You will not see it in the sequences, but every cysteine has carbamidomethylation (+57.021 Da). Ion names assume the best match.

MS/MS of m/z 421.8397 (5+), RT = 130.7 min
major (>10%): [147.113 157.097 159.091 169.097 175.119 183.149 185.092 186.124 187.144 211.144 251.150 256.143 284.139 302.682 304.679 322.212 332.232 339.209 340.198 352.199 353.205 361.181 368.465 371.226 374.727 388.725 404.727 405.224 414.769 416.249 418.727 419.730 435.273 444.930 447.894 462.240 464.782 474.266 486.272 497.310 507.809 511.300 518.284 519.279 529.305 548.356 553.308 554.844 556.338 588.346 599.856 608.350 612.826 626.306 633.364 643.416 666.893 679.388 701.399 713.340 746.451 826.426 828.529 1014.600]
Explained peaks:
* 147.113 = y1 +K
* 332.232 = y3 +GK
* 643.416 = y6 +PTL
* 322.212 = y6++
* 828.529 = y8 +GK
* 414.769 = y8++
* 1014.600 = y9 +W
* 507.809 = y9++
* 556.338 = y10++ +P
* 371.226 = y10+++
* 599.856 = y11++ +S
* 169.097 = b2 +AP
* 679.388 = b7
* 340.198 = b7++
* 388.725 = b8++ +P
* 497.310 = int(PTLGK)
* 608.350 = int(PIGRPS)
* 159.091 = imm. W
Peptide call: APIGRPSPMSPWGKPTLGKK (prob. 99%)
Molecular formula: C96H157N27O24S
Error: +0.3 ppm
Protein match: Large ribosomal subunit protein uL2 (rplB, P60431)
Residues: 239-258
Taxon: Staphylococcus aureus
Measured neutral mass: 2104.162 Da
Order not shown by the fragments: A1-P2, I3-S7, G13-K14, P15-L17, G18-K19

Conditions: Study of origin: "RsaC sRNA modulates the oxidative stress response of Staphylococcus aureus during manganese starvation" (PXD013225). Sample origin: Staphylococcus aureus. The study examines how the atypical small RNA RsaC of Staphylococcus aureus controls the oxidative stress response, manganese import and nutritional immunity. Label-free proteomics compared cytoplasmic proteins of tested strains grown for 6 h in BHI or in manganese-depleted (chelex-treated) BHI with or without added MnCl2. Sample details: material: cytoplasmic proteins; method: label-free nanoLC-MS/MS. Digest: trypsin.